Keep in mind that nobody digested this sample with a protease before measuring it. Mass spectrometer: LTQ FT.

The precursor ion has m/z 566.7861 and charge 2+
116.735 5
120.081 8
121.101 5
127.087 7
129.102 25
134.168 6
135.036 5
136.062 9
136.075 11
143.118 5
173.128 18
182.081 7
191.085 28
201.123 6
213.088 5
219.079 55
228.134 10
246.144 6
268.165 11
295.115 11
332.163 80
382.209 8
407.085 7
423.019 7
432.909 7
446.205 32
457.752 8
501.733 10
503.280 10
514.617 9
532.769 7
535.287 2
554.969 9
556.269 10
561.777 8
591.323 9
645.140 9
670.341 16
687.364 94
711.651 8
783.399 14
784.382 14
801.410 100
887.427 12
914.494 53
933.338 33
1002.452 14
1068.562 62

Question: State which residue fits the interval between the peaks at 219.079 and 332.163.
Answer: The match is leucine or isoleucine (L/I): gap 113.084, residue mass 113.084.

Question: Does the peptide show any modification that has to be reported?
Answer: Yes. Modification(s): oxidation on M1.

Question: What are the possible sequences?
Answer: M[Oxidation]AINPSKENL
Confidence: 99%
Also possible: n/a

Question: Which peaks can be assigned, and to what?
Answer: 191.085 [a2], 219.079 [b2], 228.134 [y2-H2O], 246.144 [y2], 268.165 [b3-CH4SO], 332.163 [b3], 382.209 [b4-CH4SO], 446.205 [b4], 457.752 [y8^2+], 503.280 [y4], 556.269 [internal-PSKEN], 670.341 [y6-NH3], 687.364 [y6], 783.399 [y7-H2O], 784.382 [y7-NH3], 801.410 [y7], 887.427 [b8], 914.494 [y8]

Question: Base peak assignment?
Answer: What appears at m/z 801.410 is y7, namely the last 7 residues (NPSKENL), charge 1+.